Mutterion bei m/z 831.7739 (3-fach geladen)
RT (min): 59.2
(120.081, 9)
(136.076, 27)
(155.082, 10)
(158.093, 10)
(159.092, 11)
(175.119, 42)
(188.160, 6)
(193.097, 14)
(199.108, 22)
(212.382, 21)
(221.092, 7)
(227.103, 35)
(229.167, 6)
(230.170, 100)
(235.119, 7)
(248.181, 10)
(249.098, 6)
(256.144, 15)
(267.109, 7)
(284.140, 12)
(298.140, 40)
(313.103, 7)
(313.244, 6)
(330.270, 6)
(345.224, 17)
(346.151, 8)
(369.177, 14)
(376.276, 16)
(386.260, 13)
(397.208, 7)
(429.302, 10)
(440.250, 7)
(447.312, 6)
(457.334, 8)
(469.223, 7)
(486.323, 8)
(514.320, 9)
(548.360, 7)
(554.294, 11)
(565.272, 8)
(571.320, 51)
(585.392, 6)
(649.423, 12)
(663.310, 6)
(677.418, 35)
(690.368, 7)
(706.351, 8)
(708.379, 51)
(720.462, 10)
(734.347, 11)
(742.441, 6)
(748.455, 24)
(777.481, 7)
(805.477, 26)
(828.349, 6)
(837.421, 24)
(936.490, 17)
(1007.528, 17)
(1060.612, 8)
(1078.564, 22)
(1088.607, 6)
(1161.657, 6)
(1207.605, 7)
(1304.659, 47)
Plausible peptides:
#1 GYVK(tmt)AGPWTPEAAVEHPEAVR: high
Modifications: a TMT 6/10/11-plex tag on K4
Calculated monoisotopic mass: 2492.3015 Da
Matched intensity: 81%
Cleavages seen: 15 of 20
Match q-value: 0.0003
Neutral mass: 2492.300 Da
Fragment ions:
(120.081, 9) <unassigned>
(136.076, 27) <imm. Y>
(155.082, 10) <int GP>
(158.093, 10) <y1-NH3>
(159.092, 11) <imm. W>
(175.119, 42) <y1>
(188.160, 6) <unassigned>
(193.097, 14) <a2>
(199.108, 22) <int TP>
(212.382, 21) <unassigned>
(221.092, 7) <b2>
(227.103, 35) <int PE>
(229.167, 6) <unassigned>
(230.170, 100) <cleaved tag>
(235.119, 7) <int HP>
(248.181, 10) <unassigned>
(249.098, 6) <int EH-H2O>
(256.144, 15) <int PW-CO>
(267.109, 7) <int EH>
(284.140, 12) <int PW>
(298.140, 40) <int PEA>
(313.103, 7) <unassigned>
(313.244, 6) <unassigned>
(330.270, 6) <unassigned>
(345.224, 17) <y3>
(346.151, 8) <unassigned>
(369.177, 14) <int PEAA>
(376.276, 16) <unassigned>
(386.260, 13) <unassigned>
(397.208, 7) <int PEAV>
(429.302, 10) <int K(tmt)A>
(440.250, 7) <unassigned>
(447.312, 6) <unassigned>
(457.334, 8) <int VK(tmt)>
(469.223, 7) <unassigned>
(486.323, 8) <int K(tmt)AG>
(514.320, 9) <unassigned>
(548.360, 7) <unassigned>
(554.294, 11) <y5-NH3>
(565.272, 8) <unassigned>
(571.320, 51) <y5>
(585.392, 6) <int VK(tmt)AG>
(649.423, 12) <a4>
(663.310, 6) <unassigned>
(677.418, 35) <b4>
(690.368, 7) <y6-H2O>
(706.351, 8) <unassigned>
(708.379, 51) <y6>
(720.462, 10) <a5>
(734.347, 11) <unassigned>
(742.441, 6) <unassigned>
(748.455, 24) <b5>
(777.481, 7) <a6>
(805.477, 26) <b6>
(828.349, 6) <unassigned>
(837.421, 24) <y7>
(936.490, 17) <y8>
(1007.528, 17) <y9>
(1060.612, 8) <a8>
(1078.564, 22) <y10>
(1088.607, 6) <b8>
(1161.657, 6) <unassigned>
(1207.605, 7) <y11>
(1304.659, 47) <y12>

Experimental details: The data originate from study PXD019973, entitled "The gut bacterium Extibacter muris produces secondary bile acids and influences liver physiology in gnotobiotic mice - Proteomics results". Source species: Mus musculus. Sample conditions: material: liver. Proteolysis was carried out with trypsin. MS instrument: Q Exactive HF.